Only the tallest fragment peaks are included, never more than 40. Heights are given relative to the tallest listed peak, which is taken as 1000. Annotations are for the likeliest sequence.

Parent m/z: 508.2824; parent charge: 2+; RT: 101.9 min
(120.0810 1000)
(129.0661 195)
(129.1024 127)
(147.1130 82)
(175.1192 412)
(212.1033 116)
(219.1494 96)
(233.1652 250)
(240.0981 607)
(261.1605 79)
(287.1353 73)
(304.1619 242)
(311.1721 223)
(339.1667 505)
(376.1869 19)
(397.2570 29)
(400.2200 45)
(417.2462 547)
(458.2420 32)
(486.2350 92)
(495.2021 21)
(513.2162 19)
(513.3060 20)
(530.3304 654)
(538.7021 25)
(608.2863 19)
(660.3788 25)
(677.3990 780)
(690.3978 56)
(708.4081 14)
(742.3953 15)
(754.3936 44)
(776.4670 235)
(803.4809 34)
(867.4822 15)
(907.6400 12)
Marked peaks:
120.0810 imm(F)
175.1192 y1
212.1033 a2
233.1652 FL-CO internal
240.0981 b2
261.1605 FL internal
287.1353 y2-NH3
304.1619 y2
311.1721 a3
339.1667 b3
400.2200 y3-NH3
417.2462 y3
458.2420 a4
486.2350 b4
513.3060 y4-NH3
530.3304 y4
660.3788 y5-NH3
677.3990 y5
776.4670 y6
Peptide candidates:
1. (pyro)-QQVFLLER 0.99
Calculated mass: 1014.5498 Da | Protein match: Mitochondrial genome maintenance exonuclease 1 (MGME1, Q9BQP7) | Location: 144-151 | Neutral mass: 1014.550 Da | Order not fixed by the main ion series: Q1-Q2

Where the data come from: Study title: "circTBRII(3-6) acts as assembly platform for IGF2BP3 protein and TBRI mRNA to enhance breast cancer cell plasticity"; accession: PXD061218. Source organism: Homo sapiens. Sample details: strain: MDA-MB-231; material: cell lysate; extract: RNA pull-down with biotinylated antisense probe, on-bead tryptic digest. Enzymatic digestion was performed using trypsin. MS/MS on Orbitrap Exploris 480, fragmentation by HCD.